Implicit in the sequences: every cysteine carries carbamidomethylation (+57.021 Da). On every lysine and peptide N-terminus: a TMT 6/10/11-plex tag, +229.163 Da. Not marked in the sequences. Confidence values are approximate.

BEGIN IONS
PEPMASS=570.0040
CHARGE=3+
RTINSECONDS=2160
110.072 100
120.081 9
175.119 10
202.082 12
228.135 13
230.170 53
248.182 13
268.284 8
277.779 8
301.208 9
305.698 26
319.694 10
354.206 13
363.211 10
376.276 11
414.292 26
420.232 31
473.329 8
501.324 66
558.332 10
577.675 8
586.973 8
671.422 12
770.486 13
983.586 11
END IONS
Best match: AISHSNVVINLVGR
ID confidence: high, 99%
Alternatives: none
Mods: only the fixed ones | Mass error: -5.4 ppm | Share of listed intensity explained: 79% | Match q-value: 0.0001 | Organism: Danio rerio
Fragment assignments: H immonium 110.072; b3 501.324; cleaved tag 230.170; b6^2 420.232; b2 414.292; b5-H2O^2 354.206; y7 770.486; int. IN 228.135; int. SN 202.082; y6 671.422; b4^2 319.694; b5^2 363.211; y1 175.119; y5 558.332; b1 301.208; a3 473.329

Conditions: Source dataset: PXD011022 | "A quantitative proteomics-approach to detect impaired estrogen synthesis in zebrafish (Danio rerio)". The sample was taken from Danio rerio. The sample: material: liver; time: 21 days exposure. Protease for the digest: trypsin. Note that the instrument was Q Exactive.